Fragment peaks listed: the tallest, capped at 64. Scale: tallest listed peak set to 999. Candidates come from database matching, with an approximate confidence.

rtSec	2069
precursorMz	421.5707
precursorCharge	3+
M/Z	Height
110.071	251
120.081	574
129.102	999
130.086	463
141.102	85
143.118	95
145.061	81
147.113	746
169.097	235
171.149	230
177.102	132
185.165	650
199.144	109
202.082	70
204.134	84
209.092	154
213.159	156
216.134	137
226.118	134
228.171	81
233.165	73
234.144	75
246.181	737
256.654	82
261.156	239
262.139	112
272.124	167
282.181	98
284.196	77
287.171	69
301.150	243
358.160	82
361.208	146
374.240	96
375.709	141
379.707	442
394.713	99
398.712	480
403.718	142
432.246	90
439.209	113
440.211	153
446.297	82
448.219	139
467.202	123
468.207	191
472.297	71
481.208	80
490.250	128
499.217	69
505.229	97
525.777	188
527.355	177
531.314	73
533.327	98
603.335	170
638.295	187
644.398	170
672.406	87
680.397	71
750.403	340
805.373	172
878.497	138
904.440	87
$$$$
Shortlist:
#1 LVD[Carbamidomethyl]KFLEDVK, more likely than not
#2 LVDK[Carbamidomethyl]FLEDVK, less likely
Source protein: Alpha-1-antitrypsin (SERPINA1, P01009) | Protein positions: 150-159 | Species: Homo sapiens | Observed mass: 1261.690 Da
Explained peaks for the first candidate:
120.081: imm(F)
129.102: y1-H2O
130.086: y1-NH3
147.113: y1
185.165: a2
213.159: b2
228.171: y2-H2O
246.181: y2
358.160: int LED
361.208: y3
375.709: y6++
448.219: int D[Carbamidomethyl]KF
490.250: y4
505.229: int FLED
525.777: y8++
603.335: y5
750.403: y6
878.497: y7

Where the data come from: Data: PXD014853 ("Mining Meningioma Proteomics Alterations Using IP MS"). Sample from Homo sapiens. Experimental condition: material: brain tumor tissue lysate; treatment: immunoprecipitation with anti-ANXA2 antibody; extract: ANXA2 immunoprecipitate, SDS-PAGE separated. For digestion, trypsin was used. Instrument: Q Exactive; fragmentation: HCD.